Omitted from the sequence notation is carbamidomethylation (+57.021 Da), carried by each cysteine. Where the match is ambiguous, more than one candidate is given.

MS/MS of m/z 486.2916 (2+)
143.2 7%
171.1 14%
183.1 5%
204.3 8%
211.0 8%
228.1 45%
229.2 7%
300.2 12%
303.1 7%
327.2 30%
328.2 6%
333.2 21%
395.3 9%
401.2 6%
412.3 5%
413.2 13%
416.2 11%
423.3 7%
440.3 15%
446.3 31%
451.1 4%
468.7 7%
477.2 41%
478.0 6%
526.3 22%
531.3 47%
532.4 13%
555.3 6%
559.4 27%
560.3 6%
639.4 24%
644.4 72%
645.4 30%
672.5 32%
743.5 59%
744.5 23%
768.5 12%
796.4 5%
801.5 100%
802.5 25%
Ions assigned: y2 (204.3), y3 (333.2), y4 (446.3), y5 (559.4), y6 (672.5), y7 (801.5), y7 2+ (401.2), b2 (171.1), b3 (300.2), b4 (413.2), b5 (526.3), b6 (639.4), b7 (768.5), b4-H2O (395.3), a2 (143.2), p-H2O 2+ (477.2), y5 M+1 (560.3), y7 M+1 (802.5)
Top candidate: AVELLLEGK
Confidence in the match: 99%
Monoisotopic mass: 970.5699 Da
Backbone bonds with an ion: 6 of 8
Source protein: ATP-dependent 6-phosphofructokinase (pfkA, A0A7W0BXP1)
Protein positions: 271-279
Organism: Thermaerobacillus caldiproteolyticus
Measured neutral mass: 970.569 Da
Order not fixed by the main ion series: A1-V2, G8-K9

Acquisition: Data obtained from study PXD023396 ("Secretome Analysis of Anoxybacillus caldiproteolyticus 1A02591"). The sample under study is from Thermaerobacillus caldiproteolyticus. Experimental condition: strain: 1A02591; material: culture supernatant (secretome); medium: casein medium (0.3% casein, 0.2% yeast extract, artificial seawater, pH 7.5); time: 12 h growth at 55°C; extract: TCA/acetone precipitated proteins, trypsin digest; genome: JAEILW000000000. The protease here was trypsin. Acquisition details: instrument LTQ Orbitrap Elite, fragmentation CID. Fragment tolerance: 0.5 m/z.